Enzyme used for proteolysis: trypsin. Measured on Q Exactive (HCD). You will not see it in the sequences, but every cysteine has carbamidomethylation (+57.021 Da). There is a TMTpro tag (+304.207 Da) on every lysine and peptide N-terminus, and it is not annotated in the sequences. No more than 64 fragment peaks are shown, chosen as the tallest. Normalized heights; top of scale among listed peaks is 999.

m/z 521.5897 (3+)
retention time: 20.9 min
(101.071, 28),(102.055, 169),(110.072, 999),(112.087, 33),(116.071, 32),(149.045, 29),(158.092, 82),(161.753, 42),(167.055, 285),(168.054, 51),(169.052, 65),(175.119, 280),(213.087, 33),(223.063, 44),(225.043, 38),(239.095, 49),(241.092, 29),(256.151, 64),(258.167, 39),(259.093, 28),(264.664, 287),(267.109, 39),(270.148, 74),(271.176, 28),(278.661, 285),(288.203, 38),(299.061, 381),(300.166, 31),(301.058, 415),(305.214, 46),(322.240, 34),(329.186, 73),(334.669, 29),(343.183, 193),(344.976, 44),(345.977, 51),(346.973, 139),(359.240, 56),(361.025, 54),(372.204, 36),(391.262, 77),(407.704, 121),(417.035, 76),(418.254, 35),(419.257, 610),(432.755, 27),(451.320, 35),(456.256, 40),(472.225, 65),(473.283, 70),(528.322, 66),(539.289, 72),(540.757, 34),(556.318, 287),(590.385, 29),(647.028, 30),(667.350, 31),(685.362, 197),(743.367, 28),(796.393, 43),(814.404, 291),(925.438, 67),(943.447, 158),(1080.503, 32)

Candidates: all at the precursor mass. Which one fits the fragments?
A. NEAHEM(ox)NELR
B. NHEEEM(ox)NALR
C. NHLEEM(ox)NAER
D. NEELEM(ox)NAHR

Choice B (NHEEEM(ox)NALR). In terms of matched b and y ions, the counts are 3 for A, 13 for B, 4 for C and 2 for D.

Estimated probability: 99%
Fragment assignments: 102.055 -> E immonium | 110.072 -> H immonium | 112.087 -> R-NH3 immonium | 158.092 -> y1-NH3+ | 175.119 -> y1+ | 259.093 -> int. EE | 267.109 -> int. HE | 270.148 -> b2-NH3++ | 271.176 -> y2-NH3+ | 278.661 -> b2++ | 288.203 -> y2+ | 305.214 -> intact tag | 334.669 -> b3-NH3++ | 343.183 -> b3++ | 359.240 -> y3+ | 391.262 -> a1+ | 407.704 -> b4++ | 419.257 -> b1+ | 456.256 -> y4-NH3+ | 472.225 -> b5++ | 473.283 -> y4+ | 528.322 -> a2+ | 539.289 -> b2-NH3+ | 556.318 -> b2+ | 667.350 -> b3-H2O+ | 685.362 -> b3+ | 796.393 -> b4-H2O+ | 814.404 -> b4+ | 925.438 -> b5-H2O+ | 943.447 -> b5+ | 1080.503 -> y9-CH4SO+